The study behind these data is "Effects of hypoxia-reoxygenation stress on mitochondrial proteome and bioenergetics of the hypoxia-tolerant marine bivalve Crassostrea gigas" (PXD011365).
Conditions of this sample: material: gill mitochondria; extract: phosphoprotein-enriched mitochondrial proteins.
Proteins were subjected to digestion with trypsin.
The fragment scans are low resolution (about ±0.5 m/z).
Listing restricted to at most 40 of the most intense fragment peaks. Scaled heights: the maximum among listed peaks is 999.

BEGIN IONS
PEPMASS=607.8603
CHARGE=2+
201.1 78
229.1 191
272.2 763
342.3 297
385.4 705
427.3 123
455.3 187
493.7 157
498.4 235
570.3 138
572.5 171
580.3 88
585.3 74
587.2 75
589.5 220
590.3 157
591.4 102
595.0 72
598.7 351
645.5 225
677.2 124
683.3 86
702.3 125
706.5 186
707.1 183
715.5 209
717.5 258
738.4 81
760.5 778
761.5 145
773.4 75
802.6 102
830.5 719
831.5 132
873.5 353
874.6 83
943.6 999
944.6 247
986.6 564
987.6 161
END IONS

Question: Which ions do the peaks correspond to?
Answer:
mz,ion
272.2,y(2)+ +PR
385.4,y(3)+ +I
498.4,y(4)+ +L
645.5,y(5)+ +F
760.5,y(6)+ +D
873.5,y(7)+ +I
986.6,y(8)+ +L
229.1,b(2)+ +VE
342.3,b(3)+ +L
455.3,b(4)+ +I
570.3,b(5)+ +D
717.5,b(6)+ +F
830.5,b(7)+ +L
943.6,b(8)+ +I
201.1,a(2)+
427.3,a(4)+
802.6,a(7)+
598.7,prec-H2O++
761.5,y(6)+ isotope
831.5,b(7)+ isotope
874.6,y(7)+ isotope
944.6,b(8)+ isotope
987.6,y(8)+ isotope

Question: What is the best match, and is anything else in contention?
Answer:
* VELIDFLIPR [99%]

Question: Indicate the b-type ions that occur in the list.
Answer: b2, b3, b4, b5, b6, b7 and b8.

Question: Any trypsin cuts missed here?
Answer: Zero.

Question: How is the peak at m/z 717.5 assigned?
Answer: The ion observed at m/z 717.5 is b(6)+. It represents the first 6 residues (VELIDF), charge 1+.

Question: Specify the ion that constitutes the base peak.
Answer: What appears at m/z 943.6 is b(8)+, namely the first 8 residues (VELIDFLI), charge 1+.